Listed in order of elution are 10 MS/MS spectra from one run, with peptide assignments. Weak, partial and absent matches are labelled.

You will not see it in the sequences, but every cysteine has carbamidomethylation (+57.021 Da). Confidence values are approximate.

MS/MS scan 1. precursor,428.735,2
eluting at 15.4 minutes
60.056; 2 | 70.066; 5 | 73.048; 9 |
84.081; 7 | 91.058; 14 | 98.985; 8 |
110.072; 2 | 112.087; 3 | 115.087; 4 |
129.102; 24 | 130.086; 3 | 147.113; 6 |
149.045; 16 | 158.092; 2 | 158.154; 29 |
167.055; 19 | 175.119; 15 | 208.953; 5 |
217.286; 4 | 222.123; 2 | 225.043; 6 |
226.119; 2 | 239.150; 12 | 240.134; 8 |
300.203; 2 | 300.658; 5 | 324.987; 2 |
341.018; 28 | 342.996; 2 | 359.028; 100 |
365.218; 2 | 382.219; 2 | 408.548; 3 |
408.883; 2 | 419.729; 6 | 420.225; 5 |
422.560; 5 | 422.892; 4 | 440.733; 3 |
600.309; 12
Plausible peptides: unidentified

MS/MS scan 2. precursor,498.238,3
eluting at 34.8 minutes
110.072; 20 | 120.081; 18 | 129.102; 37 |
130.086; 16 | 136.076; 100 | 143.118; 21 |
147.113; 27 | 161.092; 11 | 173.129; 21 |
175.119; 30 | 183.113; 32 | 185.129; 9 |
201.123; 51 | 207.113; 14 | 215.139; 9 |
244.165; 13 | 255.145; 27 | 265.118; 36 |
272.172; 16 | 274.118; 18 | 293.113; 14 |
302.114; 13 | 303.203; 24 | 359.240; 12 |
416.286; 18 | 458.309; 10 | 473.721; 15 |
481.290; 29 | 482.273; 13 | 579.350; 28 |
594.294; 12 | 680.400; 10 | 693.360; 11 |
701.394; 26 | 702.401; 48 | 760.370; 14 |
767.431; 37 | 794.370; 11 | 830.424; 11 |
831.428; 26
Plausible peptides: {"TSLSASPFEHSSSR": 0.60, "none of these": 0.40}
What each peak is:
  175.119 y1+
  473.721 y8++
  161.092 a2+
  110.072 immonium H
  120.081 immonium F

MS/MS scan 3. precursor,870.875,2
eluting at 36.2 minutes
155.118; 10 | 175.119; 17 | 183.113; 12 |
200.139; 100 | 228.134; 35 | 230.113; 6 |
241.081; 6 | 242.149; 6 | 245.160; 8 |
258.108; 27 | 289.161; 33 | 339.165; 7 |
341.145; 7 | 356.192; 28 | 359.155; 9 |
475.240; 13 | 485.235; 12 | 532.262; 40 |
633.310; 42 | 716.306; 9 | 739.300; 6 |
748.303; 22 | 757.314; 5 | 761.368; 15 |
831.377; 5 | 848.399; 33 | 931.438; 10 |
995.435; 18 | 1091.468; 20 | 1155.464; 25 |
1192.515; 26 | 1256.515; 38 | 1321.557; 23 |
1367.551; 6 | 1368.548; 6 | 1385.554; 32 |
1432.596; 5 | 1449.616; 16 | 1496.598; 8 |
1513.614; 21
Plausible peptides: {"NIQETCM(ox)SQTGWNR": 0.99}
What each peak is:
  175.119 y1+
  289.161 y2+
  475.240 y3+
  532.262 y4+
  633.310 y5+
  761.368 y6+
  848.399 y7+
  995.435 y8+
  1155.464 y9+
  1256.515 y10+
  1385.554 y11+
  1513.614 y12+
  757.314 y12++
  228.134 b2+
  356.192 b3+
  485.235 b4+
  831.377 y7-NH3+
  931.438 y8-CH4SO+
  1091.468 y9-CH4SO+
  1192.515 y10-CH4SO+
  1321.557 y11-CH4SO+
  1367.551 y11-H2O+
  1449.616 y12-CH4SO+
  1496.598 y12-NH3+
  748.303 y12-H2O++
  339.165 b3-NH3+
  200.139 a2+
  230.113 internal QT
  242.149 internal IQ
  258.108 internal QE
  341.145 internal QET-H2O
  359.155 internal QET
  1368.548 y11-H2O+ M+1

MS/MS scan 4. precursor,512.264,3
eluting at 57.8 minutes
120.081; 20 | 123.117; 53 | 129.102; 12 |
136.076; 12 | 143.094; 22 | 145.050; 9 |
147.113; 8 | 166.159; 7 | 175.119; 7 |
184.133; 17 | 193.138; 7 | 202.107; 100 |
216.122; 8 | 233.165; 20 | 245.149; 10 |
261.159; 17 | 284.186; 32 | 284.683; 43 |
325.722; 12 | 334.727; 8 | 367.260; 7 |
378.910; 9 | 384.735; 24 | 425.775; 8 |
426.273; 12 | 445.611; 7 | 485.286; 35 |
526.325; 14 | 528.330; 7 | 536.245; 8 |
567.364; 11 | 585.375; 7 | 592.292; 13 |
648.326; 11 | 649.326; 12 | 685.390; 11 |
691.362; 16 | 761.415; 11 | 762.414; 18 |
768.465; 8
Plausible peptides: {"ADIGVAM(ox)GIVGSDVSK": 0.60, "none of these": 0.40}
What each peak is:
  147.113 y1+
  592.292 y6+
  691.362 y7+
  129.102 y1-H2O+

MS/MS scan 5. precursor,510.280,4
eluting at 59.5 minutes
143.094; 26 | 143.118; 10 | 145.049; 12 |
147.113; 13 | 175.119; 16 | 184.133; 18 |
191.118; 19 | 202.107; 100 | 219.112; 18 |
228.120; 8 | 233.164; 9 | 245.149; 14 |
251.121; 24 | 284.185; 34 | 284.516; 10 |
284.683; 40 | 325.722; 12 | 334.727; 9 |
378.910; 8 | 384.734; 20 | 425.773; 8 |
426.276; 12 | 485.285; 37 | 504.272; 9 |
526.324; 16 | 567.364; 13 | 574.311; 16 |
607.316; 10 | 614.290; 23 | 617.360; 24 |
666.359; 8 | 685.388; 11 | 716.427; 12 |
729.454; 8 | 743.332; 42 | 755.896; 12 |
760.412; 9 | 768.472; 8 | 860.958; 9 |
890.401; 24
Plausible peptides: {"FAVPLHVDKDAEVGSNLVK": 0.90}
What each peak is:
  147.113 y1+
  617.360 y6+
  716.427 y7+
  755.896 y14++
  860.958 y16++
  574.311 y16+++
  219.112 b2+
  191.118 a2+

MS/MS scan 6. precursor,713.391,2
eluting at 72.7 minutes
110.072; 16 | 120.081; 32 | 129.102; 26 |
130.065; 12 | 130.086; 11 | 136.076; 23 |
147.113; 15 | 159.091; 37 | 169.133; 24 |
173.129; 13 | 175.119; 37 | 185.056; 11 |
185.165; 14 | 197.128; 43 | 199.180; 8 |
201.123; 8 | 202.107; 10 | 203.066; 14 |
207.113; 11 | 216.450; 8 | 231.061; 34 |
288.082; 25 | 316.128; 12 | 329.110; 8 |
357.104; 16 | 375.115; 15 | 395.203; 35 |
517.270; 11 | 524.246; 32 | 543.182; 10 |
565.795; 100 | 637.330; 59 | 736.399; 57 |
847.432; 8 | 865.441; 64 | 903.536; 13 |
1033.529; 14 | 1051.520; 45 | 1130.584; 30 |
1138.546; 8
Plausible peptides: {"VPVPPSVAFELDR": 0.90}
What each peak is:
  175.119 y1+
  1033.529 y9+
  517.270 y9++
  1130.584 y10+
  565.795 y10++
  197.128 b2+
  169.133 a2+
  120.081 immonium F
Likely co-fragmented peptide: DDGSWEVIEGYR, 2+, precursor 713.32. Ions: b2+ 231.061, b3+ 288.082, b4+ 375.115, y3+ 395.203, y4+ 524.246, y5+ 637.330, y6+ 736.399, y7+ 865.441, y8+ 1051.520, y9+ 1138.546

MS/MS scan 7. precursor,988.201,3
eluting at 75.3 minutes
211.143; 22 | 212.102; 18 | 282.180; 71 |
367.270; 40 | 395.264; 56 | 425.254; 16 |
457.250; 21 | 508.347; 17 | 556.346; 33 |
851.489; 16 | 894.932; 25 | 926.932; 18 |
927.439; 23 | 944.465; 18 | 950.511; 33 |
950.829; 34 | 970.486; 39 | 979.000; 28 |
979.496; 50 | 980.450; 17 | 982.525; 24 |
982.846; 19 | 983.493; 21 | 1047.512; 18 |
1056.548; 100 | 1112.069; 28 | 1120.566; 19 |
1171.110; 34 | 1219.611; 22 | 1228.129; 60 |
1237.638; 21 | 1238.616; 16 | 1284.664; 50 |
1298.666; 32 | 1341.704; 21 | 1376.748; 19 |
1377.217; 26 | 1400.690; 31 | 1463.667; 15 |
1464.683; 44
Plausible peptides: {"IPALLNTQPMLQLEYTATDRHPQALK": 0.90}
What each peak is:
  556.346 y5+
  425.254 y7++
  1056.548 y18++
  1120.566 y19++
  1171.110 y20++
  1228.129 y21++
  1284.664 y22++
  1376.748 y24++
  211.143 b2+
  282.180 b3+
  395.264 b4+
  508.347 b5+
  851.489 b8+
  1112.069 y19-NH3++
  1219.611 y21-NH3++
  367.270 a4+
  982.525 precursor-NH3+++

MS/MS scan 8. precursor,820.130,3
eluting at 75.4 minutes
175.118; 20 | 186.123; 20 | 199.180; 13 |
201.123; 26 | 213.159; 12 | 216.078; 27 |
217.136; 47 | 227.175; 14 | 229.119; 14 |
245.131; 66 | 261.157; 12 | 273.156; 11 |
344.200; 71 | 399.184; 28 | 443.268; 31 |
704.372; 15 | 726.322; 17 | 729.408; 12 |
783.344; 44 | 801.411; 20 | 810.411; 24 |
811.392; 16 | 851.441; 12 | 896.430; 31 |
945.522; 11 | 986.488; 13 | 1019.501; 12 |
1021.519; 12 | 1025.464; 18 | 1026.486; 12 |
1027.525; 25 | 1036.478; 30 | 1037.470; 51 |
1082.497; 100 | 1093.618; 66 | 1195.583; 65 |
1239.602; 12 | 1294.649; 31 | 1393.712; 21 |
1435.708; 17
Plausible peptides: {"SGKPAELLKMFGIDKDAIVQAVK": 0.60, "none of these": 0.40}
What each peak is:
  1093.618 y20++
  273.156 b3+

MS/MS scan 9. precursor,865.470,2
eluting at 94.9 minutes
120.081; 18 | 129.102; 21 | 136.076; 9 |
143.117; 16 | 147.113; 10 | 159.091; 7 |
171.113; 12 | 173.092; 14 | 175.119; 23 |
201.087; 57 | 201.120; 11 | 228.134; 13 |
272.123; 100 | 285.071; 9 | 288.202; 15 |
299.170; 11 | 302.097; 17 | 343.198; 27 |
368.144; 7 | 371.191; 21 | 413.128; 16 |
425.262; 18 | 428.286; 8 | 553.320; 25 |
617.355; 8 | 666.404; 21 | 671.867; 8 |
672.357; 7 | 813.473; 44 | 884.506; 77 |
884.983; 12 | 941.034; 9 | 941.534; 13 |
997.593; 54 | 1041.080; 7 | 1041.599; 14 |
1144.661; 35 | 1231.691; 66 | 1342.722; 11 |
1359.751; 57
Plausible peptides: {"AEAVQSFLAFIQHLR": 0.99}
What each peak is:
  175.119 y1+
  288.202 y2+
  425.262 y3+
  553.320 y4+
  666.404 y5+
  813.473 y6+
  884.506 y7+
  997.593 y8+
  1144.661 y9+
  1231.691 y10+
  1359.751 y11+
  201.087 b2+
  272.123 b3+
  371.191 b4+
  1342.722 y11-NH3+
  671.867 y11-NH3++
  173.092 a2+
  343.198 a4+
  143.117 internal AV-CO
  171.113 internal AV
  228.134 internal VQ
  299.170 internal AVQ
  120.081 immonium F

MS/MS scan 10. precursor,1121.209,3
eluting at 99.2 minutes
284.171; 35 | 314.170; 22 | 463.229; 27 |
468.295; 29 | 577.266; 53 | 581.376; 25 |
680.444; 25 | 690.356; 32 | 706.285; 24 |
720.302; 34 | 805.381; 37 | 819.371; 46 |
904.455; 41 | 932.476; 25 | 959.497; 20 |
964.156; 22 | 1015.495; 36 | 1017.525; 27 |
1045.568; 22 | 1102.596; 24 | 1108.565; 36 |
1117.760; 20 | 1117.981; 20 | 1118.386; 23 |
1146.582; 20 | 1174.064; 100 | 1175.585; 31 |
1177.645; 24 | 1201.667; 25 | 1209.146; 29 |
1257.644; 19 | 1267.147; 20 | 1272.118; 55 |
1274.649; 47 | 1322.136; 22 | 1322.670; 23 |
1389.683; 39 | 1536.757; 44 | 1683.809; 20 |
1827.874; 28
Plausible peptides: {"IEAMQM(ox)VPVPSSTFGSFFDGDCYVVLAIHK": 0.60, "IEAM(ox)QMVPVPSSTFGSFFDGDCYVVLAIHK": 0.30}
The peaks do not settle the modification site.
What each peak is (first sequence):
  284.171 y2+
  468.295 y4+
  581.376 y5+
  680.444 y6+
  1102.596 y9+
  1274.649 y11+
  1389.683 y12+
  1536.757 y13+
  1683.809 y14+
  1827.874 y16+
  1174.064 y21++
  1272.118 y23++
  314.170 b3+
  720.302 b6+
  819.371 b7+
  1015.495 b9+
  1257.644 y11-NH3+

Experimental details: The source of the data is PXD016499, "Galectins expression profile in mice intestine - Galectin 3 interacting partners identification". organism=Mus musculus. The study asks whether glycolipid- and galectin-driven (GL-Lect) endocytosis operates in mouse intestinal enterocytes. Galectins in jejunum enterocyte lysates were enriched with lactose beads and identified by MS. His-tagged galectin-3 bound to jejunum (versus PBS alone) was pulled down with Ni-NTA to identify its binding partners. Experimental condition: strain: C57BL/6; material: jejunum enterocytes. Proteins were proteolysed with trypsin. Peptide fragmentation: HCD.